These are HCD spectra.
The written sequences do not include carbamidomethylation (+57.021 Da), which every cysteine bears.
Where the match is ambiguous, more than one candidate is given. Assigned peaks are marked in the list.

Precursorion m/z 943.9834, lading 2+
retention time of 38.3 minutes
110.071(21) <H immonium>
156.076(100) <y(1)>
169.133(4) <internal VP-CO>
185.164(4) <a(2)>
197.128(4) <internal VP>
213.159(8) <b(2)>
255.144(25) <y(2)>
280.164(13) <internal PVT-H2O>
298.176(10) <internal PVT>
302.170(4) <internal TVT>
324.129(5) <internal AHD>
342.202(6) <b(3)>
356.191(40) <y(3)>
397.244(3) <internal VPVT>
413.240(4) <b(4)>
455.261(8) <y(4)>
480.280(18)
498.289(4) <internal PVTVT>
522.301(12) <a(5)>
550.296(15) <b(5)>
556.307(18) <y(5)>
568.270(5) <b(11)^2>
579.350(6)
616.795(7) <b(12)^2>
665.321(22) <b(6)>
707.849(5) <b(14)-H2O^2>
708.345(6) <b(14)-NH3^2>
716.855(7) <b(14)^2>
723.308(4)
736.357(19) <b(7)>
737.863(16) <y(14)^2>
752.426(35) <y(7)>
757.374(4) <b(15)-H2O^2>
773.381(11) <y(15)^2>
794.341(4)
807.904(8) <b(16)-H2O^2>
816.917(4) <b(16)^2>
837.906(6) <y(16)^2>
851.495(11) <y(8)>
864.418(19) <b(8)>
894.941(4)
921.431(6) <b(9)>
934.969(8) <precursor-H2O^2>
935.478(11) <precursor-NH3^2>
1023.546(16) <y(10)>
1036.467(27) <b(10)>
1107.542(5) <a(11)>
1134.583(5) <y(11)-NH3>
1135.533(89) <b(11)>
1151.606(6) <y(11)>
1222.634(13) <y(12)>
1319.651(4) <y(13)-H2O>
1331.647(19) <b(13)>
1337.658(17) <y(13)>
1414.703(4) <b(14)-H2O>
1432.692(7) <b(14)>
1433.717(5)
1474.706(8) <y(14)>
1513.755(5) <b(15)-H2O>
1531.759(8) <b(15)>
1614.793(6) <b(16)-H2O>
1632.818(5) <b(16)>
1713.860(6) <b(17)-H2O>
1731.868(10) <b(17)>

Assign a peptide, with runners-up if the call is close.
VLEAHDAQGDVPVTVTVH
Estimated confidence: secure, 99%
Lower-ranked matches: none

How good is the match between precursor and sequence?
Compared with the calculated m/z (943.9840), the error amounts to -0.6 ppm.

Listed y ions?
y1, y2, y3, y4, y5, y7, y8, y10, y11, y12, y13, y14, y15 and y16.

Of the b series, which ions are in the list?
b2, b3, b4, b5, b6, b7, b8, b9, b10, b11, b12, b13, b14, b15, b16 and b17.

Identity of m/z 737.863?
The peak at m/z 737.863 is the ion y(14)^2, which here means the last 14 residues (HDAQGDVPVTVTVH), charge 2+.